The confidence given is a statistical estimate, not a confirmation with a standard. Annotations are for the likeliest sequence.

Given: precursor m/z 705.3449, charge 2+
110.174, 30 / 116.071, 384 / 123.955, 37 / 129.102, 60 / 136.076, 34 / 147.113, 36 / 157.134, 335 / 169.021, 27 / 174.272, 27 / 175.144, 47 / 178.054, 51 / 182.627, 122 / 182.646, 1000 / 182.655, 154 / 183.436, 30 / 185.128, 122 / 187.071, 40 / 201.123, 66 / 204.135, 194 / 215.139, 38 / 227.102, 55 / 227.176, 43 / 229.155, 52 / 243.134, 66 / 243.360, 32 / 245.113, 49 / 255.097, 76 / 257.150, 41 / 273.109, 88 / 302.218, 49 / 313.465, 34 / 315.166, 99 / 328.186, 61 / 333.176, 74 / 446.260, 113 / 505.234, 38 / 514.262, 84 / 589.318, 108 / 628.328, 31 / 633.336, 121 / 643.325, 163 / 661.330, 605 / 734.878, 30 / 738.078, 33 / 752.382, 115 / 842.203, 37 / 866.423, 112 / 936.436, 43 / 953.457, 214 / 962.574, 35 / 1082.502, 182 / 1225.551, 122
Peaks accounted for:
  147.113 y(1) +K
  204.135 y(2) +G
  333.176 y(3) +E
  446.260 y(4) +L
  589.318 y(5) +E(me)
  752.382 y(6) +Y
  866.423 y(7) +N
  953.457 y(8) +S
  1082.502 y(9) +E
  1225.551 y(10) +E(me)
  185.128 b(2) +AL
  328.186 b(3) +E(me)
  129.102 y(1)-H2O
  315.166 y(3)-H2O
  936.436 y(8)-NH3
  157.134 a(2)
  136.076 immonium Y
Rank 1: ALE(me)ESNYE(me)LEGK
Conf.: 90%
Elemental formula: C61H96N14O24; Mass error: +2.2 ppm; Bonds covered: 10 of 11; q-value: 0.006; Observed mass: 1408.675 Da; Order taken from the database: A1-L2

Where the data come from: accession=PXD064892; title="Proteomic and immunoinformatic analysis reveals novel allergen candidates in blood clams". The protease used was trypsin. The mass spectrometer was Orbitrap Exploris 240.